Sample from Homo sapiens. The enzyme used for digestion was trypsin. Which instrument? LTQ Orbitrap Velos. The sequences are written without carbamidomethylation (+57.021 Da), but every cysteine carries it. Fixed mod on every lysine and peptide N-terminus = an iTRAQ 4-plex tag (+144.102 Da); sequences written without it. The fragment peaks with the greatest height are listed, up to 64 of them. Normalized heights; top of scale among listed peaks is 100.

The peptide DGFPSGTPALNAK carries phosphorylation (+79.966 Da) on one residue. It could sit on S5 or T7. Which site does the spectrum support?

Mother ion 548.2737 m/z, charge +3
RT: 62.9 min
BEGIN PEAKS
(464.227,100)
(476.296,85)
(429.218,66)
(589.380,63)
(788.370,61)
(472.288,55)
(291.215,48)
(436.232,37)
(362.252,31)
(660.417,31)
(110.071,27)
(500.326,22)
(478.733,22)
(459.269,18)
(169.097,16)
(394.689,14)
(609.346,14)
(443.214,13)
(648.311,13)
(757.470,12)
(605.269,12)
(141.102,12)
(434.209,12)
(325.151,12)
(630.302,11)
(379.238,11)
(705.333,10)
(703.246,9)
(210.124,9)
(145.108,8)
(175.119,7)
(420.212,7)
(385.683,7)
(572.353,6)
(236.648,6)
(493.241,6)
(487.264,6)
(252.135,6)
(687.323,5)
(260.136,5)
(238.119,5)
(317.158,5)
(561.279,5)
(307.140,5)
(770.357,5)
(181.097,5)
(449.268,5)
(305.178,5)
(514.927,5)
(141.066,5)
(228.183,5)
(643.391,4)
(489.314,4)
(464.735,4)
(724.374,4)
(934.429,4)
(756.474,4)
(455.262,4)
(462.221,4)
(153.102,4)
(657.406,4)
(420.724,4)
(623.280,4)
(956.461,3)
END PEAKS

Ion evidence (b(5) at 648.311 and b(6) at 705.333) fits T7, not S5. T7 carries the modification: DGFPSGT[Phospho]PALNAK.

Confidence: 99%
Fragment annotation: 291.215 is y(1) | 362.252 is y(2) | 476.296 is y(3) | 589.380 is y(4) | 660.417 is y(5) | 757.470 is y(6) | 379.238 is y(6)++ | 260.136 is b(1) | 317.158 is b(2) | 464.227 is b(3) | 561.279 is b(4) | 648.311 is b(5) | 705.333 is b(6) | 459.269 is y(3)-NH3 | 572.353 is y(4)-NH3 | 643.391 is y(5)-NH3 | 449.268 is y(8)-H3PO4++ | 630.302 is b(5)-H2O | 687.323 is b(6)-H2O | 788.370 is b(7)-H3PO4 | 956.461 is b(9)-H3PO4 | 436.232 is a(3) | 141.102 is internal PA-CO | 169.097 is internal PA | 145.108 is tag ion